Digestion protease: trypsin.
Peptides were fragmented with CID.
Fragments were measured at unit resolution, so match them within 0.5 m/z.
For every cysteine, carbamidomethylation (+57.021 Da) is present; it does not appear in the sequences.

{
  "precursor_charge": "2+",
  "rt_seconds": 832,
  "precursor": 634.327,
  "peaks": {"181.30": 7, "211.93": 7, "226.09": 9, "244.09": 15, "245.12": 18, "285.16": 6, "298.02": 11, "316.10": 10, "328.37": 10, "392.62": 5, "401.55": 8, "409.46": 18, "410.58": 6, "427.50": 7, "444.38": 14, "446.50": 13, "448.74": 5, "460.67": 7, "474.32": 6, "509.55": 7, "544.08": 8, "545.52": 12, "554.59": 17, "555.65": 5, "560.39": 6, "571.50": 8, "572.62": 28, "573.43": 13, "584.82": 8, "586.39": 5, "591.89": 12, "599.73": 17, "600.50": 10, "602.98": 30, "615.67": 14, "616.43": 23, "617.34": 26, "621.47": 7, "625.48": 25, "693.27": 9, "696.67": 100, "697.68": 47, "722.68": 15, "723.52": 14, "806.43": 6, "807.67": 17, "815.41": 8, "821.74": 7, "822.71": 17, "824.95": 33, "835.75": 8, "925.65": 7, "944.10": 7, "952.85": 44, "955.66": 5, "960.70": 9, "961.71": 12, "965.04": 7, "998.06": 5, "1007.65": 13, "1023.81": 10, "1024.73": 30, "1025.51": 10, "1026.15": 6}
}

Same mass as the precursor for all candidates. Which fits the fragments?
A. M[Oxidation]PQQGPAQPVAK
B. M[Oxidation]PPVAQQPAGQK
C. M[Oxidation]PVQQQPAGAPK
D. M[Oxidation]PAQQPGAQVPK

D: M[Oxidation]PAQQPGAQVPK.

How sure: 0.98
Fragment ions: 245.12 -> b2, 427.50 -> b4-NH3, 444.38 -> b4, 554.59 -> b5-H2O, 572.62 -> b5, 573.43 -> b5 isotope, 599.73 -> y6, 625.48 -> precursor-H2O++, 696.67 -> y7, 697.68 -> y7 isotope, 807.67 -> y8-NH3, 824.95 -> y8, 925.65 -> b9, 952.85 -> y9, 1007.65 -> b10-NH3, 1023.81 -> y10, 1024.73 -> b10